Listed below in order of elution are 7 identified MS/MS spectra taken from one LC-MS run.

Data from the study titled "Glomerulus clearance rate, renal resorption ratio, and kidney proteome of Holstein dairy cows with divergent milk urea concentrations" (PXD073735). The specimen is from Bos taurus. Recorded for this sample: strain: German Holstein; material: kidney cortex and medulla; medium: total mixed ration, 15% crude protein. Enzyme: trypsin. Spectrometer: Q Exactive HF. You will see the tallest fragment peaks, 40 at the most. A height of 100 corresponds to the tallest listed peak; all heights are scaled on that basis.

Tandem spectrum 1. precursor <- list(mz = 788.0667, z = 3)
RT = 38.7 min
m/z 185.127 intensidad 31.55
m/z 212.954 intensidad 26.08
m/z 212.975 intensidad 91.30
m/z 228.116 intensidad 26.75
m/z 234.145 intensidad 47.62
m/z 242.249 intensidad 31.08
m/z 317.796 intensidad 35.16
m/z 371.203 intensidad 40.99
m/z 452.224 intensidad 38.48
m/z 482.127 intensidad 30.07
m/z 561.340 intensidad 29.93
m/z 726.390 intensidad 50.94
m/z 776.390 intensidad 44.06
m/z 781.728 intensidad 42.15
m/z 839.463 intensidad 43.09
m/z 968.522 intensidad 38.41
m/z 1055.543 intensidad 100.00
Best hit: EEKDQHGLQLQSEINQLHSK isolated at M+1 (confidence 90%)
Fragment matches:
y2: 234.145
y3: 371.203
y6: 726.390
precursor-H2O+++: 781.728
y7: 839.463
y8: 968.522
y9: 1055.543

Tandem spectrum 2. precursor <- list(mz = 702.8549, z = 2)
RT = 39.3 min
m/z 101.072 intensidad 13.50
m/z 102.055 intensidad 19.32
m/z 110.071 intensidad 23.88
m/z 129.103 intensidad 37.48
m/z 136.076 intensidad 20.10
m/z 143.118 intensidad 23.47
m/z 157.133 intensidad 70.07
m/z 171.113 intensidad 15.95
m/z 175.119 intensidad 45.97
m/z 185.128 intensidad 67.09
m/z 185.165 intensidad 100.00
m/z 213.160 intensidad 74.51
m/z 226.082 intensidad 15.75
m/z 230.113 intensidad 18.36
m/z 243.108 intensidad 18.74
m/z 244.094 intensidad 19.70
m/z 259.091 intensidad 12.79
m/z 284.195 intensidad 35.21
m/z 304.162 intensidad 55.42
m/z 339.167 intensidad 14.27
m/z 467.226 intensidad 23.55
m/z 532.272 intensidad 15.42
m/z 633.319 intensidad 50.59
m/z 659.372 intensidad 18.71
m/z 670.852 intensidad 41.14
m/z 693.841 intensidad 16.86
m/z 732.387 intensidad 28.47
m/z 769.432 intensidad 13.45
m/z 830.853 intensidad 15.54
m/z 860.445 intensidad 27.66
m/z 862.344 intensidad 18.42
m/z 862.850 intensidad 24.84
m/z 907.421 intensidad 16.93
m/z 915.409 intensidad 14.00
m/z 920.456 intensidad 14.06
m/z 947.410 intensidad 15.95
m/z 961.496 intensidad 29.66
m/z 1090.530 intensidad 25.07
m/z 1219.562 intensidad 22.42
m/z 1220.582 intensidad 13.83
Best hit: ALEETQVTLDER isolated at M+1 (confidence 99%)
Fragment matches:
Q immonium: 101.072
E immonium: 102.055
a2: 157.133
y1: 175.119
b2: 185.128
y2: 304.162
y4: 532.272
y5: 633.319
precursor-NH3++: 693.841
y6: 732.387
y7: 860.445
y8: 961.496
y9: 1090.530

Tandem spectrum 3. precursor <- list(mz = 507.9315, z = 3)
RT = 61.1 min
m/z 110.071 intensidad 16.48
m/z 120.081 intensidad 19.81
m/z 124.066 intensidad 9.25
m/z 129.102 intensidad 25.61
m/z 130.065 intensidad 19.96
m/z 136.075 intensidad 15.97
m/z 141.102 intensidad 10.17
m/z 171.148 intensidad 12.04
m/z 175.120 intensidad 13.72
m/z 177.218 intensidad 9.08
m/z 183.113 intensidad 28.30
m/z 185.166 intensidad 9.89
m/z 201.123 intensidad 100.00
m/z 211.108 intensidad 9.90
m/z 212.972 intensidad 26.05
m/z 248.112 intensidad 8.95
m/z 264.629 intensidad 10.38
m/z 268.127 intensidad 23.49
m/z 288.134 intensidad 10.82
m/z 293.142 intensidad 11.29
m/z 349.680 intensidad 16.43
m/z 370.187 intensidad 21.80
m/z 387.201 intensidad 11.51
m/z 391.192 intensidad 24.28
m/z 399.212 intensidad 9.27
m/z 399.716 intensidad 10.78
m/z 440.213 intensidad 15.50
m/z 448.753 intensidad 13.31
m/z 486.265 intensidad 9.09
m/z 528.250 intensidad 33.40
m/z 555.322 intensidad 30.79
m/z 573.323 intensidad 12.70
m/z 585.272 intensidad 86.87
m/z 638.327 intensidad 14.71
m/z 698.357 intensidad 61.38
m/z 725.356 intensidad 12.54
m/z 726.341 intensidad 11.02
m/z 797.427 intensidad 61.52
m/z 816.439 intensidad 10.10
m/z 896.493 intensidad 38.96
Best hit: D(-h2o)LGATWVVLGHSER (confidence 85%)
Fragment matches:
H immonium: 110.071
y1: 175.120
a2: 183.113
b2: 211.108
y4++: 264.629
b3: 268.127
int TW: 288.134
y5++: 293.142
y6++: 349.680
int TWV: 387.201
y3: 391.192
y7++: 399.212
b5: 440.213
y8++: 448.753
y4: 528.250
y5: 585.272
y6: 698.357
b7: 725.356
y7: 797.427
y8: 896.493

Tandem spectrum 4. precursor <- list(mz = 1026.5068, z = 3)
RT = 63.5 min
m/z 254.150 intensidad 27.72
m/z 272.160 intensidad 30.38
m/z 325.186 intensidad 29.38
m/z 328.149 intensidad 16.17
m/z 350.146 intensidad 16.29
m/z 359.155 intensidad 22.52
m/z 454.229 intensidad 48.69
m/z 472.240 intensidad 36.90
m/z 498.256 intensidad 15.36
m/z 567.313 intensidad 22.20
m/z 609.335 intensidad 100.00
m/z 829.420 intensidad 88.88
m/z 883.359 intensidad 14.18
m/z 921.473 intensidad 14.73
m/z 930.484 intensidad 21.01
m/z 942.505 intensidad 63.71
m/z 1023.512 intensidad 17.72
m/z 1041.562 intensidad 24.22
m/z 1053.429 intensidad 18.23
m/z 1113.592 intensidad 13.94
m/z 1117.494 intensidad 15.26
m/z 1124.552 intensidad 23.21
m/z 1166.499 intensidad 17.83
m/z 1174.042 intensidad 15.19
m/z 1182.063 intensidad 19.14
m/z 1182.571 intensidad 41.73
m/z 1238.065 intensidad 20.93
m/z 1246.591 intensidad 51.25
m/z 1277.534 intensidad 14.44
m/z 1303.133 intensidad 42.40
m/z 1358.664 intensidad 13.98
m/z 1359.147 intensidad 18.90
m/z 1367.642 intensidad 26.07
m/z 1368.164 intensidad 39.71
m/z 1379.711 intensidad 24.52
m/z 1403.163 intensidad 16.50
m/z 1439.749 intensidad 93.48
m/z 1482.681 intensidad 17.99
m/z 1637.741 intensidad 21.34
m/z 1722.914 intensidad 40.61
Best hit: LGTAEIEDAMADHPSVPETAVIGYPHDIK isolated at M+1 (confidence 90%)
Fragment matches:
b3-H2O: 254.150
b3: 272.160
b4-H2O: 325.186
int PET: 328.149
int DHP: 350.146
int GTAE: 359.155
b5-H2O: 454.229
b5: 472.240
int PETAV: 498.256
b6-H2O: 567.313
y5: 609.335
y7: 829.420
y17-H2O++: 921.473
y17++: 930.484
y8: 942.505
y19++: 1023.512
y9: 1041.562
b22++: 1124.552
y22++: 1182.063
y22++ isotope: 1182.571
y23-NH3++: 1238.065
y23++: 1246.591
y24++: 1303.133
y25-H2O++: 1358.664
y25-NH3++: 1359.147
y25++: 1367.642
y26++: 1403.163
y13: 1439.749
b16: 1637.741
y16: 1722.914

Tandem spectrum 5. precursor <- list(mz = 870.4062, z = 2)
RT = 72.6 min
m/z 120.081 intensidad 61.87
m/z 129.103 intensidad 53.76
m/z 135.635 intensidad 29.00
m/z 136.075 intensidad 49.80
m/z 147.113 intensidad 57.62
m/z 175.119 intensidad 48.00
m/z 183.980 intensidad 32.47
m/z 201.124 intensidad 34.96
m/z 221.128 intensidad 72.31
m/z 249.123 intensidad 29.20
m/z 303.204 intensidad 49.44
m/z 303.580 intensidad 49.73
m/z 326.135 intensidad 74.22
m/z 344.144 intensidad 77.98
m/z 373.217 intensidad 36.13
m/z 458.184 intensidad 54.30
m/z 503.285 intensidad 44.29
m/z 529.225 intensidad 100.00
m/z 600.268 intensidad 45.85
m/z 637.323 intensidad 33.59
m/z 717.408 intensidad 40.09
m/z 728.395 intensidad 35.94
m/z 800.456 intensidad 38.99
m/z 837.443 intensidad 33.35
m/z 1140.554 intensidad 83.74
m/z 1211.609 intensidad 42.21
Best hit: (fo)-ESVNAAFEM(ox)TLAEGVK (confidence 90%)
Fragment matches:
F immonium: 120.081
y1-H2O: 129.103
y1: 147.113
y3: 303.204
b3-H2O: 326.135
b3: 344.144
b4: 458.184
y5: 503.285
b5: 529.225
b6: 600.268
y7: 717.408
y8-CH4SO: 800.456
y10: 1140.554
y11: 1211.609

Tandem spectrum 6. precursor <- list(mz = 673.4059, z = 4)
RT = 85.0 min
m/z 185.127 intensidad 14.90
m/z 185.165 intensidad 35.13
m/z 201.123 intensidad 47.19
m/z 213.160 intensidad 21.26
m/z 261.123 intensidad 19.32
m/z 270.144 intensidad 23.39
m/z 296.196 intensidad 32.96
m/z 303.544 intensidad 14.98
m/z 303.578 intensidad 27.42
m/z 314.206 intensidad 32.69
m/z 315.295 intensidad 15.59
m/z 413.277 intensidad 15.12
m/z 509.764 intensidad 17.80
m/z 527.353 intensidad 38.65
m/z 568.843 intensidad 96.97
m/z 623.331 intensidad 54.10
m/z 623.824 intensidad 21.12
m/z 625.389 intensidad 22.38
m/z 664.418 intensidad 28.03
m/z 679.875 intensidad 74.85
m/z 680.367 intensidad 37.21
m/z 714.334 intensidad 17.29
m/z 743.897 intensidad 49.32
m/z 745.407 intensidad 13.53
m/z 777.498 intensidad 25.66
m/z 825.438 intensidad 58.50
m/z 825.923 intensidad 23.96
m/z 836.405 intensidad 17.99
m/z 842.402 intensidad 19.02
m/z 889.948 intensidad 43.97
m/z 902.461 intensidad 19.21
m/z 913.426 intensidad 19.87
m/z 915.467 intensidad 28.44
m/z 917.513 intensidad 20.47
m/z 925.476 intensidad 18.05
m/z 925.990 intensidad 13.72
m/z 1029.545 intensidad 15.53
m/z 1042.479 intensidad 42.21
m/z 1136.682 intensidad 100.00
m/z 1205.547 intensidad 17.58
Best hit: LSSLVATQDLVISLLPYVLHPLVAK isolated at M+1 (confidence 90%)
Fragment matches:
b2: 201.123
b3-H2O: 270.144
int ISL-H2O: 296.196
int ISL: 314.206
y4-NH3: 413.277
y5: 527.353
y10++: 568.843
y11++: 625.389
y6: 664.418
y7: 777.498
b9: 915.467
y10: 1136.682

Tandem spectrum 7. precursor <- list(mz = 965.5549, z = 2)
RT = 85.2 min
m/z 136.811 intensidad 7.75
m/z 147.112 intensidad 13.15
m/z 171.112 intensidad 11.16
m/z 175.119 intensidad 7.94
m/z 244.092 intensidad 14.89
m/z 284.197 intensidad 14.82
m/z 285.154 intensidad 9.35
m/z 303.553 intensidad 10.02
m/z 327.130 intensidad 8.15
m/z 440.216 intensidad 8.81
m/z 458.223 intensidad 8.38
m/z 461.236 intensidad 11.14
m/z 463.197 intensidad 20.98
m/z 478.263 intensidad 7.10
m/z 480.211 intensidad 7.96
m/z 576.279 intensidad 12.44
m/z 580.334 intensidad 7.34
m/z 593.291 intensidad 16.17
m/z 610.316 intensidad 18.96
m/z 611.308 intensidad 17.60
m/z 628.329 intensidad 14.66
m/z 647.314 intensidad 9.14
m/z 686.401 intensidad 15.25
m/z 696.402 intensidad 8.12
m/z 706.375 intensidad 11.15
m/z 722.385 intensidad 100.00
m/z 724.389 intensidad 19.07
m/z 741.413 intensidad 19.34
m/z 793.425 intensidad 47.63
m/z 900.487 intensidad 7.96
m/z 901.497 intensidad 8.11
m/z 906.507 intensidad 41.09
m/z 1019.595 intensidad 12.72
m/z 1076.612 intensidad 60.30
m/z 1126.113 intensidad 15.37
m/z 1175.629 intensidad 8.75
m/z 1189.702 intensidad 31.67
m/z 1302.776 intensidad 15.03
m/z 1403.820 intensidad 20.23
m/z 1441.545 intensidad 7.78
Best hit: IGLNETLLGIIAPFW(diox)LK (confidence 85%)
Fragment matches:
y1: 147.112
b2: 171.112
int NE: 244.092
b3: 284.197
int GLN: 285.154
int LNET: 458.223
y3-NH3: 461.236
int PFW(diox): 463.197
y3: 478.263
int PFW(diox)L: 576.279
b6-H2O: 610.316
b6-NH3: 611.308
b6: 628.329
y5: 722.385
b7-NH3: 724.389
b7: 741.413
y6: 793.425
y16-NH3++: 900.487
y7: 906.507
y8: 1019.595
y9: 1076.612
y10: 1189.702
y11: 1302.776
y12: 1403.820